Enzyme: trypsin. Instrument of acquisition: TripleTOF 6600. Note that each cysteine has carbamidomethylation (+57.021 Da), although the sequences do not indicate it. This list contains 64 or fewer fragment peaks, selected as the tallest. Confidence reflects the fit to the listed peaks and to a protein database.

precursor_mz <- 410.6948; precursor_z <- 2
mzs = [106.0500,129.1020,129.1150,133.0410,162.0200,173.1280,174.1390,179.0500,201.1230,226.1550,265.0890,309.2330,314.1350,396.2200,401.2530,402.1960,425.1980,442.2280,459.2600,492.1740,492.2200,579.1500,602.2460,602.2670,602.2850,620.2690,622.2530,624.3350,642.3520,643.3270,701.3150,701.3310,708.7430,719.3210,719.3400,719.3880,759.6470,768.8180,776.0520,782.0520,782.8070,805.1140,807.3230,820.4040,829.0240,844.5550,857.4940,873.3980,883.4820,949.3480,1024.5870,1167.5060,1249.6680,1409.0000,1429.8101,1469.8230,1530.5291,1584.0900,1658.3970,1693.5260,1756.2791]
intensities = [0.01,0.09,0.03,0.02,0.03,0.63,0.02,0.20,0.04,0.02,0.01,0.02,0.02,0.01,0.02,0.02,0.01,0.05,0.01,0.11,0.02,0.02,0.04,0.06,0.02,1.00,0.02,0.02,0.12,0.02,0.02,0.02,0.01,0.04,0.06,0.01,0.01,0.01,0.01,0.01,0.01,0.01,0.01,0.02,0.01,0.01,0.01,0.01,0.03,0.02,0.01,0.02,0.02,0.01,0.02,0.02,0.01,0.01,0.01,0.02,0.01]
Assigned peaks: 179.0500 -> y1 +C, 492.1740 -> y4 +PSE, 620.2690 -> y5 +K, 719.3400 -> y6 +V, 201.1230 -> b2 +TV, 642.3520 -> b6, 602.2670 -> y5-H2O, 701.3310 -> y6-H2O, 624.3350 -> b6-H2O, 173.1280 -> a2, 226.1550 -> KP internal, 314.1350 -> PSE internal, 442.2280 -> KPSE internal
Top candidate: TVKPSEC
Chance of being right: 0.90
Modified residues: only the fixed ones; Elemental formula: C33H57N9O13S; Precursor error: -5.6 ppm; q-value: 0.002; Specificity: one end was not made by the enzyme